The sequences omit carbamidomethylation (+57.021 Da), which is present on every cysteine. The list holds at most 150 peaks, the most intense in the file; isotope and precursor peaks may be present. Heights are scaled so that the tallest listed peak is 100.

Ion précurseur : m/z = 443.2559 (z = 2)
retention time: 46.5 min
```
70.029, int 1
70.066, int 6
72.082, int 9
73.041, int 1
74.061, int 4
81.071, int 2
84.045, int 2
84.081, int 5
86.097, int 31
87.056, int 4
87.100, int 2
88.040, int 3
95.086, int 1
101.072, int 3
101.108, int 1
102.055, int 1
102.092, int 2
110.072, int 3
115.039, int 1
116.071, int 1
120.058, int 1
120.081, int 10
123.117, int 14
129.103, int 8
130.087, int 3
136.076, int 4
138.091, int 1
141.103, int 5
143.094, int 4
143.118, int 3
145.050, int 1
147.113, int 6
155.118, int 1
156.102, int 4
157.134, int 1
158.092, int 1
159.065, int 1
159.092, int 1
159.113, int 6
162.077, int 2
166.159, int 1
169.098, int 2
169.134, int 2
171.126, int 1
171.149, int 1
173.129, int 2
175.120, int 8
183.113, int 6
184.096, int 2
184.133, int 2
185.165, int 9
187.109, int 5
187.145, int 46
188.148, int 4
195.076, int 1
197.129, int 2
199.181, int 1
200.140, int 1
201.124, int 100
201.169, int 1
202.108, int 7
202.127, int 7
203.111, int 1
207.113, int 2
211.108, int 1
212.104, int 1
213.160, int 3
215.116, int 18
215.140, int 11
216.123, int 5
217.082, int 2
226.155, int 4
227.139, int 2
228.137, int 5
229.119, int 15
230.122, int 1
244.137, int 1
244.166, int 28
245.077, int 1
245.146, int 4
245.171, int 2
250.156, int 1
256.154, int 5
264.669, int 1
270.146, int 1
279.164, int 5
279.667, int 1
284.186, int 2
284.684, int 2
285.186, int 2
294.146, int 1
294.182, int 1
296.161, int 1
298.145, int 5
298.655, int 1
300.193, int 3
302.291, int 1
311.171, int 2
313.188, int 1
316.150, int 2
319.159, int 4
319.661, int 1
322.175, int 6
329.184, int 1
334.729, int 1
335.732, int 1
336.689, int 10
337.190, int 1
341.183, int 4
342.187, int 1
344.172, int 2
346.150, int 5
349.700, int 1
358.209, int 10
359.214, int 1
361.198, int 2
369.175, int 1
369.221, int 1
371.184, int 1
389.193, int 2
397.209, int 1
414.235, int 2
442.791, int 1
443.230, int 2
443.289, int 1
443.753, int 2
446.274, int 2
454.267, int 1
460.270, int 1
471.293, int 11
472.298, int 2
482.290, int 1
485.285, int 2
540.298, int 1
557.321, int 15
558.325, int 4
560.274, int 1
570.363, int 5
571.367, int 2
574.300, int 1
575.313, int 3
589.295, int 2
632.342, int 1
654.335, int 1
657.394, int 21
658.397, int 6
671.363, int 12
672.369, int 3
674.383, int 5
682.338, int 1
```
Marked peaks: 147.113 (y1), 244.166 (y2), 358.209 (y3), 471.293 (y4), 570.363 (y5), 657.394 (y6), 229.119 (b2), 316.150 (b3), 129.103 (y1-H2O), 130.087 (y1-NH3), 226.155 (y2-H2O), 227.139 (y2-NH3), 341.183 (y3-NH3), 454.267 (y4-NH3), 211.108 (b2-H2O), 397.209 (b4-H2O), 88.040 (a1), 201.124 (a2), 159.113 (internal SV-CO), 169.098 (internal SV-H2O), 185.165 (internal VI-CO), 187.109 (internal SV), 212.104 (internal NP), 213.160 (internal VI), 300.193 (internal LSV), 414.235 (internal SVIN), 70.066 (immonium P), 72.082 (immonium V), 84.081 (immonium K-NH3), 86.097 (immonium L/I), 87.056 (immonium N), 101.108 (immonium K), 87.100 (immonium L/I iso1), 202.127 (a2 iso1), 230.122 (b2 iso1), 245.171 (y2 iso1), 342.187 (y3-NH3 iso1), 359.214 (y3 iso1), 472.298 (y4 iso1), 571.367 (y5 iso1), 658.397 (y6 iso1)
Best hit: DLSVINPK
Conf.: 0.99
Formula: C39H68N10O13 | Precursor mass error: +0.6 ppm | Measured neutral mass: 884.497 Da

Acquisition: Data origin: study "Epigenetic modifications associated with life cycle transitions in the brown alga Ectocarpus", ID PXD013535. Species sampled: Ectocarpus siliculosus. Sample conditions: strain: Ec32; material: histones from isolated nuclei; extract: acid-extracted histones, SDS-PAGE gel band, protease digest. The proteins had been digested by trypsin. Instrument and fragmentation method: Q Exactive HF-X, HCD.